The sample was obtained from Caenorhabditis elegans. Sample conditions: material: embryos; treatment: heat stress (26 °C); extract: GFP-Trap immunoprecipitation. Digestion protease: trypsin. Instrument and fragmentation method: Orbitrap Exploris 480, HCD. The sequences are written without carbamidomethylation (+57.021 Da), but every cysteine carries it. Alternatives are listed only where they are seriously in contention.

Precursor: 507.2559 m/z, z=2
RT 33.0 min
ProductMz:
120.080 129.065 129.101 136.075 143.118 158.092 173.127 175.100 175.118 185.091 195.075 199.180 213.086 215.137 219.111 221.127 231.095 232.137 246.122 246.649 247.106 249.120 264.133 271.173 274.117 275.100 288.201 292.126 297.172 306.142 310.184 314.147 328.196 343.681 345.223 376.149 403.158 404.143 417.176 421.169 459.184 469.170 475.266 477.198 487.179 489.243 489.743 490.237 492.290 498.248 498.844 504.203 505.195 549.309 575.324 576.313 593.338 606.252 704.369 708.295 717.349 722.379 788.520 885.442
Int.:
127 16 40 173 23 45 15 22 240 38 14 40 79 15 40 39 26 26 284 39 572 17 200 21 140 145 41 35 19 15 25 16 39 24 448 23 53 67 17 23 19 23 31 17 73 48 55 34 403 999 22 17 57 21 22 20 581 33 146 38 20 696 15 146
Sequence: QYETFGLR (0.99)
Formula: C46H68N12O14 | Precursor error: -0.5 ppm | Intensity explained: 76% | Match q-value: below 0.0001
Peak identities:
175.118: y1
288.201: y2
345.223: y3
492.290: y4
246.649: y4(2+)
593.338: y5
297.172: y5(2+)
722.379: y6
885.442: y7
292.126: b2
421.169: b3
158.092: y1-NH3
271.173: y2-NH3
328.196: y3-NH3
475.266: y4-NH3
575.324: y5-H2O
576.313: y5-NH3
704.369: y6-H2O
274.117: b2-H2O
275.100: b2-NH3
403.158: b3-H2O
404.143: b3-NH3
504.203: b4-H2O
505.195: b4-NH3
708.295: b6-H2O
264.133: a2
498.248: precursor-H2O(2+)
213.086: internal ET-H2O
221.127: internal TF-CO
231.095: internal ET
249.120: internal TF
306.142: internal TFG
120.080: immonium F
136.075: immonium Y